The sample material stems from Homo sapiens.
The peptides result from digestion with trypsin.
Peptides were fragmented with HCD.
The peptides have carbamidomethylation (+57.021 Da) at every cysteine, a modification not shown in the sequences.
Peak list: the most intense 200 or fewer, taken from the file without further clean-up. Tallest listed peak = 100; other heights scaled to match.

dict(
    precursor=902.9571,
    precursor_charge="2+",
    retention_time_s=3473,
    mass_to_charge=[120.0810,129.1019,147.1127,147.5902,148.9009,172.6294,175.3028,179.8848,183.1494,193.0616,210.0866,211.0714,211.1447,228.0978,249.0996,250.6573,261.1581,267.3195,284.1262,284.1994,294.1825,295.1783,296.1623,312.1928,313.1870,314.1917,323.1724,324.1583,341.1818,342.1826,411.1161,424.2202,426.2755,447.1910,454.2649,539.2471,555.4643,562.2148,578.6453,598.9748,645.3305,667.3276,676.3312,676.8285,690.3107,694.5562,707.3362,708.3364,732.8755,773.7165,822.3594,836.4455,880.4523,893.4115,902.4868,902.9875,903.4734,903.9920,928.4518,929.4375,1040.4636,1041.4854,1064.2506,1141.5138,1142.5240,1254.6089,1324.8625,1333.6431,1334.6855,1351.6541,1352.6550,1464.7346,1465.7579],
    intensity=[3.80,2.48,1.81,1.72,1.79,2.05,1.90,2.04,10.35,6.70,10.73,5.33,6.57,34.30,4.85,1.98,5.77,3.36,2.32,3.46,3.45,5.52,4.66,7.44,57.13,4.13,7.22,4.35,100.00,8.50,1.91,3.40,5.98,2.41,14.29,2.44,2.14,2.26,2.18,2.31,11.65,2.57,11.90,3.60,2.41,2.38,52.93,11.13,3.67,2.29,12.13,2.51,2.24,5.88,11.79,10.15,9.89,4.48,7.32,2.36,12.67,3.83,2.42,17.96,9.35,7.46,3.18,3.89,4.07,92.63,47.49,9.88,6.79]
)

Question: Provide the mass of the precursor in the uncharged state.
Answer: 1803.900 Da, i.e. (m/z − 1.00728) × 2.

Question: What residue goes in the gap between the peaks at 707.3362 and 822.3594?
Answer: With a residue mass of 115.0269, aspartate (D) matches the gap of 115.0232.

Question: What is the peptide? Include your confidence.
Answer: {"(ac)-QGLLPLTFADPADYNK": 0.99}

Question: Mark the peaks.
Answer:
341.1818  b3
1351.6541  y12
313.1870  a3
707.3362  y6
1352.6550  y12 13C
228.0978  b2
1141.5138  y10
454.2649  b4
1040.4636  y9
822.3594  y7
676.3312  y12 2+
708.3364  y6 13C
210.0866  b2-H2O
183.1494  internal-LP-CO
1464.7346  y13
1142.5240  y10 13C
342.1826  b3 13C
1254.6089  y11
312.1928  internal-PLT
323.1724  b3-H2O
211.1447  internal-LP
893.4115  y8
261.1581  y2
211.0714  b2-NH3
324.1583  b3-NH3
314.1917  a3 13C
1333.6431  y12-H2O
120.0810  immonium F
732.8755  y13 2+
676.8285  y12 2+ 13C
284.1994  internal-GLL
294.1825  internal-PLT-H2O
424.2202  y3
667.3276  y12-H2O 2+
129.1019  y1-H2O
539.2471  y4
690.3107  y6-NH3
447.1910  internal-PADY
284.1262  internal-ADP
147.1127  y1